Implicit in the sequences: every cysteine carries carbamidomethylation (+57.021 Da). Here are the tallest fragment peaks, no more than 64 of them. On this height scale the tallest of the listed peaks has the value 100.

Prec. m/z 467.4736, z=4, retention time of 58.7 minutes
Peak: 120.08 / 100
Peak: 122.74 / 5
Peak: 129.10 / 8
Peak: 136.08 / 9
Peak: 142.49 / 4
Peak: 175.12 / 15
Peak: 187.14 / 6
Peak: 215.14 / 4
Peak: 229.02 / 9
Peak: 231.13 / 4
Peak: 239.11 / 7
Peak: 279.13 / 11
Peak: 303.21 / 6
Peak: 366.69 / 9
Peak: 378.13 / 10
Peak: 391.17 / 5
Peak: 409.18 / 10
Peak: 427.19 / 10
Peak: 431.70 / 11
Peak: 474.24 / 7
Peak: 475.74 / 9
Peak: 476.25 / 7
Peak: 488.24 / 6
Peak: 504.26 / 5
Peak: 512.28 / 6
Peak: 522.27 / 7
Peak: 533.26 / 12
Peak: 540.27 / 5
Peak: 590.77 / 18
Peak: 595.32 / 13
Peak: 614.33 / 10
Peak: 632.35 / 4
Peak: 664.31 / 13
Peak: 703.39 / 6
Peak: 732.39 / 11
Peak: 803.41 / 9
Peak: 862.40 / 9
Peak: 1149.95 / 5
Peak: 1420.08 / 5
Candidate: HTTSIFDDFAHYEKR
Posterior probability: 99%
PTMs: none; Elemental formula: C84H119N23O26; Calculated mass: 1865.8697 Da; Error: -2.3 ppm; Backbone bonds with an ion: 11 of 14; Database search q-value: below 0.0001; Observed mass: 1865.865 Da
Ion assignments: y1 +R at 175.12, y2 +K at 303.21, y4 +YE at 595.32, y5 +H at 732.39, y5++ at 366.69, y6 +A at 803.41, y7++ +F at 475.74, y8++ +D at 533.26, y9++ +D at 590.77, y10++ +F at 664.31, b2 +HT at 239.11, b4 +TS at 427.19, b5 +I at 540.27, b4-H2O at 409.18, b5-H2O at 522.27, a5 at 512.28, int FDD at 378.13, imm(F) at 120.08, imm(Y) at 136.08

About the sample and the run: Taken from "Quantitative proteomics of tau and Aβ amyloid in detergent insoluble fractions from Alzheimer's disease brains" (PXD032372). Sampled organism(s): Homo sapiens. The proteins had been digested by trypsin. Spectra were recorded on Orbitrap Eclipse using HCD fragmentation.